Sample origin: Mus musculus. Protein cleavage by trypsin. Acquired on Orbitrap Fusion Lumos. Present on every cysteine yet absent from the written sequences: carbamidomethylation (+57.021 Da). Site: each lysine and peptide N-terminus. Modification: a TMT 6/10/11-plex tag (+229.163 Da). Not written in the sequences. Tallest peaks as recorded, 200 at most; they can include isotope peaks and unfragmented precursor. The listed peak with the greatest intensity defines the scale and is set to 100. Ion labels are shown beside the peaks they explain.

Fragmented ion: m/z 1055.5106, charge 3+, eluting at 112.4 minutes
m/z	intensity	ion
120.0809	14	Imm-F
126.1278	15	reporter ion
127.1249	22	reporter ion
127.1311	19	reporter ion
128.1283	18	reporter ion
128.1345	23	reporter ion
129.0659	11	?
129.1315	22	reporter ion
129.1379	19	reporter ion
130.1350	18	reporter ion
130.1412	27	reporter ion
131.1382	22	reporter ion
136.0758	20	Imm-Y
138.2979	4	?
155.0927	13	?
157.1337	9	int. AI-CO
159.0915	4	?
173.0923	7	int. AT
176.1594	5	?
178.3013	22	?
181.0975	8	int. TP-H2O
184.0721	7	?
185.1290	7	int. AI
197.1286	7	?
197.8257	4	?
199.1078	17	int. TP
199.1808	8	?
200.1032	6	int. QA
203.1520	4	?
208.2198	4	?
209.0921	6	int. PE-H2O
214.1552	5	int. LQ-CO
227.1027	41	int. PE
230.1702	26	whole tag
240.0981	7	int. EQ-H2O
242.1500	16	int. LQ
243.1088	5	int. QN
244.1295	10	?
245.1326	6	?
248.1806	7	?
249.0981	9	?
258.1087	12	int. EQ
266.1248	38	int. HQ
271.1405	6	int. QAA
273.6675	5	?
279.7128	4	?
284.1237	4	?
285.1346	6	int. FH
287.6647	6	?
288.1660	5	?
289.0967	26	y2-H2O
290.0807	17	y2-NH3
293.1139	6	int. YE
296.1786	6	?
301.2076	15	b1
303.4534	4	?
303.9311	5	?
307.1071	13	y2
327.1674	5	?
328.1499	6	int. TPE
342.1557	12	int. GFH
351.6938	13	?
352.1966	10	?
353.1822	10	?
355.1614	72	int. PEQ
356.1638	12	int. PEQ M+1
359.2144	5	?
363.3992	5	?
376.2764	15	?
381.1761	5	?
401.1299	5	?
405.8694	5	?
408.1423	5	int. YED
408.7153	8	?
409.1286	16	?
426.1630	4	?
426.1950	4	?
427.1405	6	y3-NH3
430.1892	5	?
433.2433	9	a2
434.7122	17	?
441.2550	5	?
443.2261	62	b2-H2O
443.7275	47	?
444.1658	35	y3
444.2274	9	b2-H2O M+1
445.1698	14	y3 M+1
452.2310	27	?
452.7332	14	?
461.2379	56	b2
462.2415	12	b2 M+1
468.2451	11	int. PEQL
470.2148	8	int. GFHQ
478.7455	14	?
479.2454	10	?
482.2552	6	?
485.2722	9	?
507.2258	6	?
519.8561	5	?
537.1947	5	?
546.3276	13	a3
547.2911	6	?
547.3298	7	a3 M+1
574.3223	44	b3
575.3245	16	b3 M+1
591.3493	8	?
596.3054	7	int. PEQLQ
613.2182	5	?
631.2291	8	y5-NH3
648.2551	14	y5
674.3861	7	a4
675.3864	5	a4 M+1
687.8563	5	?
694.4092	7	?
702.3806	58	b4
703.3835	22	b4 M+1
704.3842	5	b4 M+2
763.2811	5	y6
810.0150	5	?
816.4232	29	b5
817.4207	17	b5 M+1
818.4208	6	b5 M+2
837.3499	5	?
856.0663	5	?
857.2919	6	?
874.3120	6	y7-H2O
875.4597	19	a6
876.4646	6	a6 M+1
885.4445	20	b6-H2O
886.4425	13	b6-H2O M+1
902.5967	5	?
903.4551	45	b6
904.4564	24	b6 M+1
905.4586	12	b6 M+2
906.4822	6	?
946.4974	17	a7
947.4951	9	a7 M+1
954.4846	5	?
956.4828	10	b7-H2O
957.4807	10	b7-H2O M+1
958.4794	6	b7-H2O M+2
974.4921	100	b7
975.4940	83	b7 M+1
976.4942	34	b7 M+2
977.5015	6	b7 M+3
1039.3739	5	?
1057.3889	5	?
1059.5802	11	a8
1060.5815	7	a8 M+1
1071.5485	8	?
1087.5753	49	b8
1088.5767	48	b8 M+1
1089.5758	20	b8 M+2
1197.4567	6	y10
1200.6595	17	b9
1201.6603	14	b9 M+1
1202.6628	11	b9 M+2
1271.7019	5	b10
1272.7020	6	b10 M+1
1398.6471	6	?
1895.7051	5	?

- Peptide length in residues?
  Number of residues: 26.

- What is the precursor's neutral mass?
  In daltons, 3163.510, from (m/z − 1.00728) × 3.

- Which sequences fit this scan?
  ACLQNSAIIATPEQLQAAYEDGFHQC (confidence 99%)

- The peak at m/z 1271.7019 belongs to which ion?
  You are looking at b10 at m/z 1271.7019, which corresponds to the first 10 residues (ACLQNSAIIA), charge 1+.